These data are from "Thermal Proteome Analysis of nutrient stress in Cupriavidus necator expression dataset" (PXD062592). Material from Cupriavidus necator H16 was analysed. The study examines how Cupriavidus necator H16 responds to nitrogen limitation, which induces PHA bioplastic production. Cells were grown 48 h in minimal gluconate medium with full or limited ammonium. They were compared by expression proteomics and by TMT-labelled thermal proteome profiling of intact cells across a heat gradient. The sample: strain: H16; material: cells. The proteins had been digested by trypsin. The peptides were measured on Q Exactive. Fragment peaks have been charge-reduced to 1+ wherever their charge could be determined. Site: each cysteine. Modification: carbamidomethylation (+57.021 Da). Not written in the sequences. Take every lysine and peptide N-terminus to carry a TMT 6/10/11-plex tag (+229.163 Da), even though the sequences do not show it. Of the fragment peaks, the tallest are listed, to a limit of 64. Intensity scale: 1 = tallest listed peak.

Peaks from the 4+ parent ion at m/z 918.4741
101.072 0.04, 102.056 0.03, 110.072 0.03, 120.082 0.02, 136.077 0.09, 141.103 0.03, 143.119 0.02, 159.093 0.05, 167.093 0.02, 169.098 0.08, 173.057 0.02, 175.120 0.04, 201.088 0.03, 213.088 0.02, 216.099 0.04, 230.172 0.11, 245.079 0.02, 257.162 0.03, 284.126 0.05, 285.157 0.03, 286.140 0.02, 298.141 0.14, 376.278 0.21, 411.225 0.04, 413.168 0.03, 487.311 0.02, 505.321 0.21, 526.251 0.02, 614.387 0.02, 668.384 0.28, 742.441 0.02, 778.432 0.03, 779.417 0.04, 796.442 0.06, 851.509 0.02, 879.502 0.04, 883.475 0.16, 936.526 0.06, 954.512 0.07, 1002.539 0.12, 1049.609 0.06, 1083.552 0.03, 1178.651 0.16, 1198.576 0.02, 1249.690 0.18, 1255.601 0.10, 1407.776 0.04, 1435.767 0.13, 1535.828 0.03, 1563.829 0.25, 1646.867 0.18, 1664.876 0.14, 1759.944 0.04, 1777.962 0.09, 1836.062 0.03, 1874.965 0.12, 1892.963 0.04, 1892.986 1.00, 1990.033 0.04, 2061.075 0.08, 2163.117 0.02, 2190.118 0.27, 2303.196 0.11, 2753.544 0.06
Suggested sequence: RVEQHGIEAWQTLDPAELLGDEASQYEK
Match confidence: 99%
PTMs: only the fixed ones | Formula: C156[13C]8H254N40[15N]2O53 | Intensity explained: 92% | Bond coverage: 25 of 27 | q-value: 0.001 | Source protein: Isoleucine--tRNA ligase (ileS, Q0K7A0) | Measured neutral mass: 3669.867 Da | Residues whose order the peaks leave open: R1-E3
Explained peaks:
ion	m/z
y1	376.278
y2	505.321
y3	668.384
y4	796.442
y5	883.475
y6	954.512
y7	1083.552
y8	1198.576
y9	1255.601
b3	614.387
b4	742.441
b5	879.502
b6	936.526
b7	1049.609
b8	1178.651
b9	1249.690
b10	1435.767
b11	1563.829
b12	1664.876
b13	1777.962
b14	1892.986
b15	1990.033
b16	2061.075
b17	2190.118
b18	2303.196
y2-H2O	487.311
y4-H2O	778.432
y4-NH3	779.417
b12-H2O	1646.867
b13-H2O	1759.944
b14-H2O	1874.965
a5	851.509
a10	1407.776
a11	1535.828
PA-CO internal	141.103
PA internal	169.098
GD internal	173.057
EA internal	201.088
DP internal	213.088
SQ internal	216.099
DE internal	245.079
DPA internal	284.126
LGD internal	286.140
PAE internal	298.141
PAEL internal	411.225
DPAE internal	413.168
imm. Q	101.072
imm. E	102.056
imm. H	110.072
imm. Y	136.077
imm. W	159.093
tag ion	230.172